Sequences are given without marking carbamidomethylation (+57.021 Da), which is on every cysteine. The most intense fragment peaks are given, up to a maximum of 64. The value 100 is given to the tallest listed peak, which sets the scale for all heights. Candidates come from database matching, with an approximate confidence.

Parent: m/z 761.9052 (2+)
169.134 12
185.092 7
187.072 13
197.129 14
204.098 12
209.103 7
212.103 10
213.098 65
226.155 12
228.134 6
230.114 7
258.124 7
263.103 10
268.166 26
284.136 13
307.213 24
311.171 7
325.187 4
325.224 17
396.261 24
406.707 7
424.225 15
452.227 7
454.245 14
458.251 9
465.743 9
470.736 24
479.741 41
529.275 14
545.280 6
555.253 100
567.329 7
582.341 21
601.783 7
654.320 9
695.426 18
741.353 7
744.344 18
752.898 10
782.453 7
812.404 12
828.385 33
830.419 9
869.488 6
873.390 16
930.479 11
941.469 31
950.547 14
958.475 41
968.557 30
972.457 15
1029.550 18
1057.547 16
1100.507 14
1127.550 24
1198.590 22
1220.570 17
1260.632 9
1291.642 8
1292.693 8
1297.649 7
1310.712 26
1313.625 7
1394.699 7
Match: KPVAWLSSVPSSAHG [99%]
PTMs: none
Elemental formula: C69H107N19O20
Calculated monoisotopic mass: 1521.7940 Da
Error: +1.2 ppm
Intensity explained: 60%
Bonds covered: 11 of 14
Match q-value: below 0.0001
From protein: Antigen-presenting glycoprotein CD1d2 (Cd1d2, P11610)
Position in protein: 206-220
Protein's organism: Mus musculus
Observed mass: 1521.796 Da
Order taken from the database: P10-S12, H14-G15
Peak identities: int PV-CO (169.134), int PS (185.092), int PV (197.129), int AH (209.103), y2 (213.098), b2 (226.155), int AW (258.124), int PVA (268.166), y3 (284.136), b3-H2O (307.213), b3 (325.224), b4 (396.261), int PVAW (454.245), y6 (555.253), int PVAWL (567.329), b5 (582.341), y7 (654.320), b6 (695.426), y8 (741.353), precursor-H2O(2+) (752.898), b7 (782.453), y9 (828.385), b8 (869.488), y10 (941.469), b9-H2O (950.547), b9 (968.557), y11 (1127.550), y12 (1198.590), b13-H2O (1292.693), y13 (1297.649), b13 (1310.712), y14 (1394.699)

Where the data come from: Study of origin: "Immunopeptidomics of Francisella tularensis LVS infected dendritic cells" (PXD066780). The peptides were analyzed without enzymatic digestion. Mass spectrometer: Q Exactive.